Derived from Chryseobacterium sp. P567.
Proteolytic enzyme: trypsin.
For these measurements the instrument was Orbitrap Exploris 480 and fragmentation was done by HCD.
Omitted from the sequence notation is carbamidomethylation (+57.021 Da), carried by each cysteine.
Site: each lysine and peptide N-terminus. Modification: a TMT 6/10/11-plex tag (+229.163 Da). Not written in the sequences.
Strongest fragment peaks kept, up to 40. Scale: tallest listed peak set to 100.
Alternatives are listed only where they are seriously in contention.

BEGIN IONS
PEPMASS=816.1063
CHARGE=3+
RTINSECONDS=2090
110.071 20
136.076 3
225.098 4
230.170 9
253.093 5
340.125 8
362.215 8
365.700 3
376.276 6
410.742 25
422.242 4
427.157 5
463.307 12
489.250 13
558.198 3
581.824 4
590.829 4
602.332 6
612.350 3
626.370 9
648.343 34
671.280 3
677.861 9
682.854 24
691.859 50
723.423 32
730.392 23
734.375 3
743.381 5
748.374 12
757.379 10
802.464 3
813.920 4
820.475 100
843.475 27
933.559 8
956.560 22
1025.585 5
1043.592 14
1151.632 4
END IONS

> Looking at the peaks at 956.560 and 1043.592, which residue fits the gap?
Here the gap is 87.032, a match for serine (S) with its residue mass of 87.032.

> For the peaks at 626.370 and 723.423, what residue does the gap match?
Subtraction gives 97.053, which matches the residue mass of proline (P) (97.053).

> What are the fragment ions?
376.276  y1 +K
463.307  y2 +S
626.370  y3 +Y
723.423  y4 +P
362.215  y4 2+
820.475  y5 +P
410.742  y5 2+
933.559  y6 +L
1151.632  y8 +SM
489.250  b3 +SGD
602.332  b4 +I
730.392  b5 +Q
843.475  b6 +L
956.560  b7 +I
1043.592  b8 +S
590.829  b9 2+ +H
648.343  b10 2+ +D
691.859  b11 2+ +S
757.379  b12 2+ +M
813.920  b13 2+ +L
802.464  y5-H2O
1025.585  b8-H2O
581.824  b9-H2O 2+
682.854  b11-H2O 2+
748.374  b12-H2O 2+
225.098  SH internal
253.093  HD internal
340.125  SHD internal
427.157  SHDS internal
110.071  H immonium
136.076  Y immonium
230.170  cleaved tag

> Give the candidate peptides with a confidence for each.
SGDIQLISHDSMLPPYSK
ID confidence: very strong, 99%
Other possibilities: none in contention